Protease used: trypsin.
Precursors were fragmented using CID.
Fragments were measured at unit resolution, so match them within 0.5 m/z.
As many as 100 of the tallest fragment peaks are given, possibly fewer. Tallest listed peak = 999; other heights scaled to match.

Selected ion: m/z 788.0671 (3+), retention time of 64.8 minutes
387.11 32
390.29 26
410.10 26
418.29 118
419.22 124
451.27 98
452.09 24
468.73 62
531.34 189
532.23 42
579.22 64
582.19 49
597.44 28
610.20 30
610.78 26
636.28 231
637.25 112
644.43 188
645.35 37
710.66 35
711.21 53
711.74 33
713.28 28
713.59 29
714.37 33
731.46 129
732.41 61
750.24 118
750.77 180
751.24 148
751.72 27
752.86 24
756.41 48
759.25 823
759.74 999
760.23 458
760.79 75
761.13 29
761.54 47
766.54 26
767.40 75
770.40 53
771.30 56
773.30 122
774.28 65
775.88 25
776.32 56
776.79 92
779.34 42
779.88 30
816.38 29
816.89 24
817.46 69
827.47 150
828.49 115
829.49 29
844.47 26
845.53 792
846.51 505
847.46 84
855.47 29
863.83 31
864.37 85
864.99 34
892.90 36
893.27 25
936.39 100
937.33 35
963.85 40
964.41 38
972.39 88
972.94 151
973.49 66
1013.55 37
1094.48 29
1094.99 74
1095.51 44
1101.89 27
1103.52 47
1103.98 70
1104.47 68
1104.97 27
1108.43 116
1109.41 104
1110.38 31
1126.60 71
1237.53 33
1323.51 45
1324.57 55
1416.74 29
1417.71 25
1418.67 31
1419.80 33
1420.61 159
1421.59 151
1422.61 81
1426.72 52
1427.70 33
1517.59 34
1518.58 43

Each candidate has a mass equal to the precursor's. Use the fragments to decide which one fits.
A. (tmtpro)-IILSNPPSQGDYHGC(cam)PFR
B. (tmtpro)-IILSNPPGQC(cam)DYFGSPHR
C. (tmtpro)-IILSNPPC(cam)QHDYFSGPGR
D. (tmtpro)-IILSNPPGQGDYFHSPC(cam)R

A, namely (tmtpro)-IILSNPPSQGDYHGC(cam)PFR. Series b and y, matched ions: 26 for A, 14 for B, 15 for C and 13 for D.

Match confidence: 99%
Ion assignments:
ion	m/z
y13^2	759.74
b5	845.53
b5 isotope	846.51
y5	636.28
b2	531.34
b3	644.43
y12	1420.61
y12 isotope	1421.59
b5-H2O	827.47
b4	731.46
y3	419.22
y6	773.30
b1	418.29
y13-H2O^2	750.24
y9	1108.43
y5 isotope	637.25
y9 isotope	1109.41
y7	936.39
b15^2	972.39
b13^2	864.37
b8	1126.60
y6 isotope	774.28
y4	579.22
b4 isotope	732.41
b11	1426.72
y11	1323.51
b2 isotope	532.23
b3 isotope	645.35
y7 isotope	937.33
y13	1517.59
b11 isotope	1427.70
b17^2	1094.48
y14^2	816.38
a1	390.29